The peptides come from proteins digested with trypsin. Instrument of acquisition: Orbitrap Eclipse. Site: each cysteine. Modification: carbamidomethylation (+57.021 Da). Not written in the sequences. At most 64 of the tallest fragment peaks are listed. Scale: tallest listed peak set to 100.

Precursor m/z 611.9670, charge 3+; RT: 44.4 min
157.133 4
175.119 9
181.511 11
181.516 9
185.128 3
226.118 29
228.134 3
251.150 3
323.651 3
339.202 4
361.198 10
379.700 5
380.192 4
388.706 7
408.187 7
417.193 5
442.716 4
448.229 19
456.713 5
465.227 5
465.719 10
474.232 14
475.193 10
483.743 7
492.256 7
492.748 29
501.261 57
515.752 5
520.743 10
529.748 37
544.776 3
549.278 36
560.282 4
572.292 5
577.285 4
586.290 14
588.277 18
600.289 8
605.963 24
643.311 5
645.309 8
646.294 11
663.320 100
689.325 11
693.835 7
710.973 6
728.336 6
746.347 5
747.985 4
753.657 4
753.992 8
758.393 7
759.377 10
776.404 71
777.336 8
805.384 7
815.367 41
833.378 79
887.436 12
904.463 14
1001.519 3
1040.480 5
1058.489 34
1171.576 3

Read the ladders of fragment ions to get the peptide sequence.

The precursor sits at m/z 611.9670 with charge 3+, so the neutral mass is 1832.879 Da.

y ladder from the C-terminus, baseline water + proton = 19.018:
y1 175.119: +156.101 = R
y2 361.198: +186.079 = W
y3 448.229: +87.031 = S
y4 549.278: +101.049 = T
y5 663.320: +114.042 = N
y6 776.404: +113.084 = L/I
y7 904.463: +128.059 = Q
y8 1001.519: +97.056 = P
Last y ion to MH+: 832.37 = a stretch of undetermined residues

The b series goes from the N-terminus, and its starting value is a proton (1.007):
b? 475.193: +474.186 = a stretch of undetermined residues
b? 588.277: +113.084 = L/I
b? 689.325: +101.048 = T
b? 746.347: +57.022 = G
b? 833.378: +87.031 = S
b? 1058.489: +225.111 = perhaps P + Q (order unknown)
b? 1171.576: +113.087 = L/I

From these steps alone: {474.186}LTGSPQLNTSWR. Read L as L or I.

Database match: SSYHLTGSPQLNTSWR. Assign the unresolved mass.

- SSYH: calculated 474.186, observed 474.186
Total: 1832.881 Da calculated, 1832.879 Da from the precursor.

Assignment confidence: confident, 99%
Peak labels:
- y1, 175.119
- int(PQ), 226.118
- int(LN), 228.134
- int(HL), 251.150
- y5-NH3++, 323.651
- int(PQL), 339.202
- y2, 361.198
- y6-H2O++, 379.700
- y6-NH3++, 380.192
- y6++, 388.706
- b8-H2O++, 408.187
- b8++, 417.193
- y3, 448.229
- b9-H2O++, 456.713
- b9++, 465.719
- b4, 475.193
- y8-H2O++, 492.256
- y8-NH3++, 492.748
- y8++, 501.261
- b10-H2O++, 520.743
- b10++, 529.748
- y9++, 544.776
- y4, 549.278
- a5, 560.282
- b11-H2O++, 577.285
- b11++, 586.290
- b5, 588.277
- prec-H2O+++, 605.963
- b12++, 643.311
- y5-H2O, 645.309
- y5-NH3, 646.294
- y5, 663.320
- b6, 689.325
- b13++, 693.835
- b7-H2O, 728.336
- b7, 746.347
- y6-H2O, 758.393
- y6-NH3, 759.377
- y6, 776.404
- a8, 805.384
- b8-H2O, 815.367
- b8, 833.378
- y7-NH3, 887.436
- y7, 904.463
- y8, 1001.519
- b10-H2O, 1040.480
- b10, 1058.489
- b11, 1171.576